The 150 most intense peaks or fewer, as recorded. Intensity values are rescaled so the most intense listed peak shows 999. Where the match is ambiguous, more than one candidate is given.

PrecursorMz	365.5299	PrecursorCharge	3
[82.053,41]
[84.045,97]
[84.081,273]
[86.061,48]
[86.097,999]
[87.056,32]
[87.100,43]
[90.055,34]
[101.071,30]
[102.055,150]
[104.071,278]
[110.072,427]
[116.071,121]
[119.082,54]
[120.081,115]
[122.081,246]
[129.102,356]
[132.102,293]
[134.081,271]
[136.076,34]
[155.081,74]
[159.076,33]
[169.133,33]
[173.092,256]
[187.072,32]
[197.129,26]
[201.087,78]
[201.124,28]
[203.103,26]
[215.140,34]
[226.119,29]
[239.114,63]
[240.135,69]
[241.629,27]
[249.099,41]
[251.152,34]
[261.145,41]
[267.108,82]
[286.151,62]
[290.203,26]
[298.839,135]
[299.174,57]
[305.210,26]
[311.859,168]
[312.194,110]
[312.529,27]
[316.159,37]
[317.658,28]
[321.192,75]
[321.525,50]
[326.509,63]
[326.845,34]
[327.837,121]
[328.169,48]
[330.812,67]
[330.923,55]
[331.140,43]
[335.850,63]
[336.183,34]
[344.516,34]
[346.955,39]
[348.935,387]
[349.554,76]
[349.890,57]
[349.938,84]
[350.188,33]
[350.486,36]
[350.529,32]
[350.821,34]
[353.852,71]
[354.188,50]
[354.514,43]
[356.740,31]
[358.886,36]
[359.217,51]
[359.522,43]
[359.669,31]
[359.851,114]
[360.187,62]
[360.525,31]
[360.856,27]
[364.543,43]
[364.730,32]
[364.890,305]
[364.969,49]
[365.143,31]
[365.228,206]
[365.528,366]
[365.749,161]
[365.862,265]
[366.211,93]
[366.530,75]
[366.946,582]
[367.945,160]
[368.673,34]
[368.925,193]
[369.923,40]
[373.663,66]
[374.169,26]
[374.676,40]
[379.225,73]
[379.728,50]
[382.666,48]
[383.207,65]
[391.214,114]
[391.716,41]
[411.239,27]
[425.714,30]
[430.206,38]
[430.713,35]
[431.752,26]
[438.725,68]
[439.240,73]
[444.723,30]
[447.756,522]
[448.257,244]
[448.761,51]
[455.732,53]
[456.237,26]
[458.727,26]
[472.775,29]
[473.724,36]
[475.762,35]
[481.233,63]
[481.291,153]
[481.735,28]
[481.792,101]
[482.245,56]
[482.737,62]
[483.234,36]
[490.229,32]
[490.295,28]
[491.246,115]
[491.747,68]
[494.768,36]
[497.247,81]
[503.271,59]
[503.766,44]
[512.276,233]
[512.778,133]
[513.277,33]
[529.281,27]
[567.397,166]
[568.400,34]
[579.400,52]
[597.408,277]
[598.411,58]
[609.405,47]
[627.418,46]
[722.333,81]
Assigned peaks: 86.097 = imm L/I, 110.072 = imm H, 365.528 = prec^3, 132.102 = y1, 84.081 = imm K-NH3, 365.862 = prec^3 iso1, 102.055 = imm E, 359.851 = prec-NH3^3, 84.045 = imm E-H2O, 497.247 = b4, 438.725 = b7^2, 383.207 = b3, 360.187 = prec-NH3^3 iso1, 286.151 = b2, 482.245 = b8^2, 87.100 = imm L/I iso1, 359.522 = prec-H2O^3, 374.676 = b6^2, 430.206 = b7-NH3^2, 473.724 = b8-NH3^2, 87.056 = imm N, 360.525 = prec-NH3^3 iso2, 201.124 = y2-H2O, 317.658 = b5^2, 360.856 = prec-NH3^3 iso3
Best candidate: REPNHNKSL (90%)
Modified residues: none
Elemental formula: C45H75N17O15
Calculated mass: 1093.5629 Da
Matched intensity: 26%
Cleavages seen: 7 of 8
Protein: Vasculin (GPBP1, Q86WP2)
Precursor neutral mass: 1093.568 Da

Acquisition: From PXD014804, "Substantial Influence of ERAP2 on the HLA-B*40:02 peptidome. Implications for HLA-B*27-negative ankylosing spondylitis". Source species: Homo sapiens. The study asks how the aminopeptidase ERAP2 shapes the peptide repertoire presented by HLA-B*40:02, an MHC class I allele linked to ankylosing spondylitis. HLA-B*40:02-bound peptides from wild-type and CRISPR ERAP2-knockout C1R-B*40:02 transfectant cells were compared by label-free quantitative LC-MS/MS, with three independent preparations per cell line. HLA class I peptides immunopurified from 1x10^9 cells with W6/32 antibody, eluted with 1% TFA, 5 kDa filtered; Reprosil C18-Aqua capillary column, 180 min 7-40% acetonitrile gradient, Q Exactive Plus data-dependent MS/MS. Conditions of this sample: strain: HMy2.C1R transfected with HLA-B*40:02; material: B lymphoblastoid cells; extract: HLA class I-bound peptides (W6/32 immunoaffinity, acid elution). These are peptides measured without any protease digest. Precursors were fragmented using HCD.